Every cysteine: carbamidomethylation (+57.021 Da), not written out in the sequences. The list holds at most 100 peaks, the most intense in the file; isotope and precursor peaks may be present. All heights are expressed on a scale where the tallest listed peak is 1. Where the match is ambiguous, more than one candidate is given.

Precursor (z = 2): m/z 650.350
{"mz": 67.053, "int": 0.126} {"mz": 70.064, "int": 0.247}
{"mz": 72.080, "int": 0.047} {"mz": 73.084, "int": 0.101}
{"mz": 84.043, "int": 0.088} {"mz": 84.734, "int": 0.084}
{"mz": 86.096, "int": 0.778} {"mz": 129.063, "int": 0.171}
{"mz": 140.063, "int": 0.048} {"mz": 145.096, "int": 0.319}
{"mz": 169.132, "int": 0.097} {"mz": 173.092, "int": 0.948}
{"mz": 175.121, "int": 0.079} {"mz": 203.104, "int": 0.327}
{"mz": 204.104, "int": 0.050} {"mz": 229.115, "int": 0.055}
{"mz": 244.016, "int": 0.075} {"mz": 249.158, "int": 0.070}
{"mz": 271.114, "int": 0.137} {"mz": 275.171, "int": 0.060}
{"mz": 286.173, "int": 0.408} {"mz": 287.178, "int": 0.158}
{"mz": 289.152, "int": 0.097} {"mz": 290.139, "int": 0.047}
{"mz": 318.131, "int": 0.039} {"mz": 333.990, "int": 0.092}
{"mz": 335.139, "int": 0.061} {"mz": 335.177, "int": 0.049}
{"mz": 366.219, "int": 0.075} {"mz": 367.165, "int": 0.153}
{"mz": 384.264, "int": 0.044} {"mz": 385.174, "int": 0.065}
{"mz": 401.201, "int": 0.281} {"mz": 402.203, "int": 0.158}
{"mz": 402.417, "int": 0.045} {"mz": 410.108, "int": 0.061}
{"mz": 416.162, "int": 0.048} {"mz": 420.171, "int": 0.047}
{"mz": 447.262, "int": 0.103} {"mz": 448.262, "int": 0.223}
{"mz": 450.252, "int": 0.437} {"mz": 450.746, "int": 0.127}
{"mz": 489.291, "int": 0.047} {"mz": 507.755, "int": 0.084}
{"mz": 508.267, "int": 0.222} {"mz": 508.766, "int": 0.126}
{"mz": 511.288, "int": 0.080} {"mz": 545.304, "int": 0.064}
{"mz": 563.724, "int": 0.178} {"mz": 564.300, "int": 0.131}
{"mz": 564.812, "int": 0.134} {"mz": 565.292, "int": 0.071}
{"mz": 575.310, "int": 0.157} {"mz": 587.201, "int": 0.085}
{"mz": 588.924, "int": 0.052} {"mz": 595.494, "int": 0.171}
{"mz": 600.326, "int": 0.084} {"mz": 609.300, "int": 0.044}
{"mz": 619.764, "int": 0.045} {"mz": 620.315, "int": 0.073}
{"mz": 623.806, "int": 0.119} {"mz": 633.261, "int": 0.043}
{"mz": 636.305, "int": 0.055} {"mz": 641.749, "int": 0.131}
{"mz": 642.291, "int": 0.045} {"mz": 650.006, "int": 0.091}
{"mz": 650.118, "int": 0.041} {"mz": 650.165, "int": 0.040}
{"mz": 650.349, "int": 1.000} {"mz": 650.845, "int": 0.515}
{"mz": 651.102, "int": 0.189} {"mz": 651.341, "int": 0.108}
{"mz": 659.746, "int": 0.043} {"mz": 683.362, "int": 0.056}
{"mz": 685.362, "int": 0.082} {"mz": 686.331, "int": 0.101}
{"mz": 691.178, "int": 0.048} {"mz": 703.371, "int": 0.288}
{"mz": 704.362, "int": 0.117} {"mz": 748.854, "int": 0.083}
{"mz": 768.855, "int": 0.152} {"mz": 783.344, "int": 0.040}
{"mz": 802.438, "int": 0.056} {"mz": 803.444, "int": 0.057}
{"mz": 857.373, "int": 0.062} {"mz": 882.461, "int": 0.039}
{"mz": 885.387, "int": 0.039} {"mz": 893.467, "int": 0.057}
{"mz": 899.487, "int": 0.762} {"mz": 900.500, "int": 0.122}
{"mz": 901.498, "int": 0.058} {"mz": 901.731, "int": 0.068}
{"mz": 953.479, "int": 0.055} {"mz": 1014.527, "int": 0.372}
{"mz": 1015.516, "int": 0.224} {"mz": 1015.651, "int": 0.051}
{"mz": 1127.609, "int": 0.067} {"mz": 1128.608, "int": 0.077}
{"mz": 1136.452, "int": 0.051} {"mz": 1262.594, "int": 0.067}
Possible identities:
1. TAIDPVQSVVDR: 99%
Modifications: none; Formula: C55H94N16O20; Matched intensity: 56%; Backbone bonds with an ion: 8 of 11; Protein: 2-oxoglutarate synthase subunit KorA (korA, I3R2X3); Protein positions: 56-67; Measured neutral mass: 1298.685 Da; Order not fixed by the main ion series: T1-A2, S8-V10
Identified fragments:
175.121,y1
290.139,y2
575.310,y5
703.371,y6
802.438,y7
899.487,y8
450.252,y8(2+)
1014.527,y9
507.755,y9(2+)
1127.609,y10
564.300,y10(2+)
173.092,b2
286.173,b3
401.201,b4
685.362,y6-18
686.331,y6-17
882.461,y8-17
893.467,b9-18
145.096,a2
650.349,parent(2+)
511.288,int. PVQSV
70.064,immonium P
72.080,immonium V
84.043,immonium Q-17
86.096,immonium L/I
287.178,b3 iso1
402.203,b4 iso1
650.845,parent(2+) iso1
651.341,parent(2+) iso2
803.444,y7 iso1
1128.608,y10 iso1

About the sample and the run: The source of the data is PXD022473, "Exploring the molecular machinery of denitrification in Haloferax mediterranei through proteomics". Organism of origin: Haloferax mediterranei ATCC 33500. Experimental condition: strain: R-4 (ATCC 33500); material: membrane fraction (detergent micelles); genotype: wild type; treatment: anaerobic with 50 mM nitrate (denitrifying); time: 6 days anaerobic incubation; medium: 20% salt water with 0.5% yeast extract; extract: Triton X-100 solubilised membrane proteins; method: reversed-phase peptide LC, positive ESI QTOF, Auto MS/MS. Protease used: trypsin. Fragmentation was done with CID.